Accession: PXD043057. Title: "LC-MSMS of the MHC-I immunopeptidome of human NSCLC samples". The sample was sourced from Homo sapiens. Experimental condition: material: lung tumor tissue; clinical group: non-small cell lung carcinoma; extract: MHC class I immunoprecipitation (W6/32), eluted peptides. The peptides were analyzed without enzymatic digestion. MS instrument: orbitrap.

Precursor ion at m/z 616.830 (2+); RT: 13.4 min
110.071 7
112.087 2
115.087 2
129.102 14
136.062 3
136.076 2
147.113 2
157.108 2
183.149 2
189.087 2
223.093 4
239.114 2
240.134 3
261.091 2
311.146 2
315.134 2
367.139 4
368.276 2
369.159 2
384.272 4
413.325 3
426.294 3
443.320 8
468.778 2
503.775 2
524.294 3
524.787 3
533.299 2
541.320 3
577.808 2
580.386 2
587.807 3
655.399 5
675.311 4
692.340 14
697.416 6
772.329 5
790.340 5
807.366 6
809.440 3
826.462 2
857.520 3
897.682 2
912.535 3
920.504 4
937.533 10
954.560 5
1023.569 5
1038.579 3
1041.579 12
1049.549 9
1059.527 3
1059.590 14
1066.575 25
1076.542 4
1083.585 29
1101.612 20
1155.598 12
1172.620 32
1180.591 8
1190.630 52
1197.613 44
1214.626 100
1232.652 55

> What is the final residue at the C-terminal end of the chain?
M, that is, methionine.

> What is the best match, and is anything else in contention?
RLRDREKEM
Certainty: almost certain

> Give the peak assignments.
  112.087 imm. R-NH3
  261.091 y2-H2O
  426.294 b3
  468.778 b7-H2O 2+
  524.294 b4-NH3
  533.299 b8-H2O 2+
  541.320 b4
  675.311 y5-NH3
  692.340 y5
  697.416 b5
  790.340 y6-NH3
  807.366 y6
  809.440 b6-NH3
  826.462 b6
  937.533 b7-NH3
  954.560 b7
  1059.527 y8-NH3
  1066.575 b8-NH3
  1076.542 y8
  1083.585 b8
  1232.652 precursor

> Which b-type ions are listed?
b3, b4, b5, b6, b7 and b8.

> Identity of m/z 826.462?
m/z 826.462 represents b6, namely the first 6 residues (RLRDRE), charge 1+.